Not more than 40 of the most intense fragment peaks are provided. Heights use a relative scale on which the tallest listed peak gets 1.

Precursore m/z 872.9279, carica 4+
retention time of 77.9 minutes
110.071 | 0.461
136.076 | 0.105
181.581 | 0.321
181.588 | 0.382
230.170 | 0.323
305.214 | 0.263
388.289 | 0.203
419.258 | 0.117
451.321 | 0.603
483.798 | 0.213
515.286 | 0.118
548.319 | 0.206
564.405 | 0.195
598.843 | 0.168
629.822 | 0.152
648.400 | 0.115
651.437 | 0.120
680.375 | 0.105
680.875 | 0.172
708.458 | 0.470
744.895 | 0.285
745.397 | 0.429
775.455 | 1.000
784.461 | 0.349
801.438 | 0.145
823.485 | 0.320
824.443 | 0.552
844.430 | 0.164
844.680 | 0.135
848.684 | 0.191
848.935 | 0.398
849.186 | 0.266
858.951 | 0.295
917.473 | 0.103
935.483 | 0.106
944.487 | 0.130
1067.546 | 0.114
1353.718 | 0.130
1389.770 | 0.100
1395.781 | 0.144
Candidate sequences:
- (tmtpro)-NK(tmtpro)DETYEIDSTVENDS(ph)HDGSLK(tmtpro) [95%]
Theoretical neutral mass: 3487.6814 Da
Explained intensity: 50%
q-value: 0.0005
Protein match: Pre-mRNA-processing-splicing factor 8, putative (PF3D7_0405400, Q8I1X5)
Residues whose order the peaks leave open: K2-D3, S10-H17
Fragment matches: 451.321 [y1]; 564.405 [y2]; 651.437 [y3]; 708.458 [y4]; 823.485 [y5]; 419.258 [b1]; 483.798 [b3++]; 548.319 [b4++]; 598.843 [b5++]; 680.375 [b6++]; 744.895 [b7++]; 801.438 [b8++]; 858.951 [b9++]; 515.286 [y7-H3PO4++]; 629.822 [y9-H3PO4++]; 944.487 [b11-NH3++]; 110.071 [imm. H]; 136.076 [imm. Y]; 305.214 [whole tag]; 680.875 [b6++ isotope]; 745.397 [b7++ isotope]

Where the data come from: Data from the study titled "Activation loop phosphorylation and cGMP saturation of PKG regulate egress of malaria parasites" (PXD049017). The sample comes from Plasmodium falciparum 3D7. Recorded for this sample: strain: 3D7; material: schizonts; treatment: compound 2 for 2 h then washout for 15 min; extract: phosphopeptides (SMOAC TiO2 and Fe-NTA), high pH reversed-phase fraction; tmt mix: PKG-GFP control, pkg T695A and pkg T695E lines (rapamycin treated), 3 biological x 2 technical replicates; fraction: 4. Digest: trypsin. Note that the data were acquired on Orbitrap Eclipse with HCD fragmentation.